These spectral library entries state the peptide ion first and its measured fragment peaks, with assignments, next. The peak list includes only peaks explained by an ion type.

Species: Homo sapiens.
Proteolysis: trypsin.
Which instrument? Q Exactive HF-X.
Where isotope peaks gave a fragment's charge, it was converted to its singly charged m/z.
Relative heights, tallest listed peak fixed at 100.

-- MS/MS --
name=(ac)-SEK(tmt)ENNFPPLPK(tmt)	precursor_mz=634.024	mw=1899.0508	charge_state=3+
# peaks
* 102.055 -> 12 (a1)
* 120.081 -> 36 (F immonium)
* 167.118 -> 3 (internal-PP-CO)
* 183.150 -> 14 (internal-PL-CO)
* 195.113 -> 4 (internal-PP)
* 211.145 -> 8 (internal-PL)
* 230.171 -> 62 (cleaved tag)
* 237.168 -> 7 (y2^2)
* 241.083 -> 5 (b2-H2O)
* 308.198 -> 5 (internal-PPL)
* 308.679 -> 2 (b3^2)
* 376.277 -> 30 (y1)
* 469.299 -> 2 (internal-EK(tmt)-H2O)
* 473.330 -> 100 (y2)
* 487.309 -> 4 (internal-EK(tmt))
* 560.779 -> 2 (b7^2)
* 586.414 -> 9 (y3)
* 588.357 -> 4 (a3)
* 598.342 -> 3 (b3-H2O)
* 616.352 -> 18 (b3)
* 683.467 -> 22 (y4)
* 717.400 -> 3 (a4)
* 745.395 -> 10 (b4)
* 780.520 -> 46 (y5)
* 831.444 -> 3 (a5)
* 859.439 -> 11 (b5)
* 945.486 -> 7 (a6)
* 956.455 -> 7 (b6-NH3)
* 973.482 -> 27 (b6)
* 1092.556 -> 10 (a7)
* 1120.551 -> 3 (b7)
Reliability: 0.99

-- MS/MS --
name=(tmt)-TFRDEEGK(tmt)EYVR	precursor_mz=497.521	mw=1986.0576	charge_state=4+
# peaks
* 102.055 -> 12 (E immonium)
* 112.087 -> 9 (R-NH3 immonium)
* 120.081 -> 16 (F immonium)
* 136.076 -> 22 (Y immonium)
* 157.109 -> 2 (y1-H2O)
* 158.093 -> 10 (y1-NH3)
* 175.119 -> 36 (y1)
* 230.171 -> 100 (cleaved tag)
* 257.160 -> 2 (y2-NH3)
* 274.188 -> 3 (y2)
* 303.224 -> 3 (a1)
* 317.698 -> 2 (b3^2)
* 331.218 -> 11 (b1)
* 437.252 -> 5 (y3)
* 478.288 -> 3 (b2)
* 504.255 -> 2 (b6^2)
* 544.331 -> 3 (internal-EGK(tmt))
* 732.392 -> 4 (b4-NH3)
* 749.417 -> 3 (b4)
* 767.409 -> 6 (b9-NH3^2)
* 878.460 -> 2 (b5)
* 980.577 -> 4 (y6)
* 1109.621 -> 2 (y7)
* 1238.664 -> 3 (y8)
* 1393.787 -> 5 (a8)
* 1421.782 -> 2 (b8)
* 1522.831 -> 9 (a9)
* 1550.827 -> 4 (b9)
Reliability: 0.99